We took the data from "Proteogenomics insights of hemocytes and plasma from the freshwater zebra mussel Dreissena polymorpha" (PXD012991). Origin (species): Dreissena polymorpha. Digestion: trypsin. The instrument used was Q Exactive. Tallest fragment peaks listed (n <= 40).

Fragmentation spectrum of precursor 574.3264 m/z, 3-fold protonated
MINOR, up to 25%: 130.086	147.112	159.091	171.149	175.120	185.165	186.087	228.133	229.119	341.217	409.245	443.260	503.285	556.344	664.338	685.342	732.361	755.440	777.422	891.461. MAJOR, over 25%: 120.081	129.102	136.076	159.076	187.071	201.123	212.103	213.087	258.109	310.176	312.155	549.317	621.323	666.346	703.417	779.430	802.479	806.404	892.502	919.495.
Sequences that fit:
1) SKNILFVIGQPDVYK: almost certain
Formula: C81H129N19O22
Calculated monoisotopic mass: 1719.9560 Da
Error: +0.8 ppm
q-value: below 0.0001
Protein: NAC-A/B domain-containing protein (DPMN_080281, A0A9D3YUQ8)
Protein positions: 89-103
Stretches of unproven order: S1-I4, G9-Q10, P11-D12
Peak labels:
- imm F, 120.081
- y1-H2O, 129.102
- y1-NH3, 130.086
- imm Y, 136.076
- y1, 147.112
- int(GQ), 186.087
- int(PD), 213.087
- int(NI), 228.133
- y2, 310.176
- int(PDV), 312.155
- int(NIL), 341.217
- y3, 409.245
- b4, 443.260
- b5, 556.344
- y5, 621.323
- b6, 703.417
- y6-NH3, 732.361
- b7, 802.479
- y7, 806.404
- y8, 919.495